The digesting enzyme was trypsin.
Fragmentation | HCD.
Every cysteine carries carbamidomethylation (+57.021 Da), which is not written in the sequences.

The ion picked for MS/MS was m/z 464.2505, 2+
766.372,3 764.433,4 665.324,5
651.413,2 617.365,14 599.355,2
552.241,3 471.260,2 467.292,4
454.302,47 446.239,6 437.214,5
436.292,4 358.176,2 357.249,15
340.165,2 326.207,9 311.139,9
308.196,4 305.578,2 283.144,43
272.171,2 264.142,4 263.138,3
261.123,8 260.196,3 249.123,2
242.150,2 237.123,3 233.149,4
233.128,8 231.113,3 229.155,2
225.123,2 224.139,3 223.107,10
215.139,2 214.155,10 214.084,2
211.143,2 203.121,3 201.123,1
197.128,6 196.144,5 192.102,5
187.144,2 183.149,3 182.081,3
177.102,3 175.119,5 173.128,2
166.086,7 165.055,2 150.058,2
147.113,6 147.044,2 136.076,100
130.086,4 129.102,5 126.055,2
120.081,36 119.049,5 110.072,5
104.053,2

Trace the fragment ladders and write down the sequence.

For precursor m/z 464.2505 and charge 2+: neutral mass 926.486 Da.

y series (read from the C-terminus; start 19.018, water plus a proton):
y1 147.113: +128.095 = K
y2 260.196: +113.083 = L/I
y3 357.249: +97.053 = P
y4 454.302: +97.053 = P
y5 617.365: +163.063 = Y
y6 764.433: +147.068 = F
MH+ exceeds the last y ion by 163.06, corresponding to Y

Assigned peptide YFYPPLK, theoretical mass 926.490 Da. The steps do not tell L from I, so the letters chosen there are not shown by the ladders.

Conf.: firm
Labelled peaks: immonium F 120.081; y1-H2O+ 129.102; y1-NH3+ 130.086; immonium Y 136.076; y1+ 147.113; internal-PL-CO 183.149; internal-PL 211.143; internal-YP-CO 233.128; y2+ 260.196; internal-YP 261.123; a2+ 283.144; internal-PPL 308.196; b2+ 311.139; y3+ 357.249; internal-YPP 358.176; y4-H2O+ 436.292; y4+ 454.302; internal-YPPL 471.260; y5+ 617.365; y6+ 764.433